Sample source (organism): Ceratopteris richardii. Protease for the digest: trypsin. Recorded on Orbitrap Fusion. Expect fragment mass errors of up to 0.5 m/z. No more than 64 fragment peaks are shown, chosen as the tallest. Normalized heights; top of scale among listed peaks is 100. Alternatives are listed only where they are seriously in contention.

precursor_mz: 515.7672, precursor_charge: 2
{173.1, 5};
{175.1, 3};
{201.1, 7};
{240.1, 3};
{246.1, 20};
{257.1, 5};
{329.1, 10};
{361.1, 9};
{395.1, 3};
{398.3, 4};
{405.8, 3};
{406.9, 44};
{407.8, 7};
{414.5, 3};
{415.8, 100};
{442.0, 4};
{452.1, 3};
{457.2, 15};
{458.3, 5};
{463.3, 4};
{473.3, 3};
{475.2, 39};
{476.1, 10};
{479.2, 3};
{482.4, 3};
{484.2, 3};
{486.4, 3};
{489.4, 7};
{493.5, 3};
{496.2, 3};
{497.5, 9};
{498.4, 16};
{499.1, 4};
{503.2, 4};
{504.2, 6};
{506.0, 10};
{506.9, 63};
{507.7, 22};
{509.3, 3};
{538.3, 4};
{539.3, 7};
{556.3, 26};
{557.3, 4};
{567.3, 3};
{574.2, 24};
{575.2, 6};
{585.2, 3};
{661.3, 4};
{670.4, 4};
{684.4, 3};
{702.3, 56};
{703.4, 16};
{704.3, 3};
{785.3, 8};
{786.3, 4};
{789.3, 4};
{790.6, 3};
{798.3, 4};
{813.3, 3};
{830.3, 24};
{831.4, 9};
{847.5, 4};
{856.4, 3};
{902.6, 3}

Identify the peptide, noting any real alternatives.
1) SLQQVNDAR [0.99]

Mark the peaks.
173.1 a2, 175.1 y1, 201.1 b2, 246.1 y2, 329.1 b3, 361.1 y3, 415.8 y7²⁺, 457.2 b4, 458.3 b4 iso1, 475.2 y4, 476.1 y4 iso1, 506.9 precursor-H2O²⁺, 538.3 b5-H2O, 539.3 b5-NH3, 556.3 b5, 574.2 y5, 575.2 y5 iso1, 670.4 b6, 684.4 y6-H2O, 702.3 y6, 703.4 y6 iso1, 785.3 b7, 786.3 b7 iso1, 813.3 y7-NH3, 830.3 y7, 831.4 y7 iso1, 856.4 b8

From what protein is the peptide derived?
Pyrophosphate--fructose 6-phosphate 1-phosphotransferase subunit alpha (PFP-ALPHA, A0A8T2QJ79), residues 152 to 160.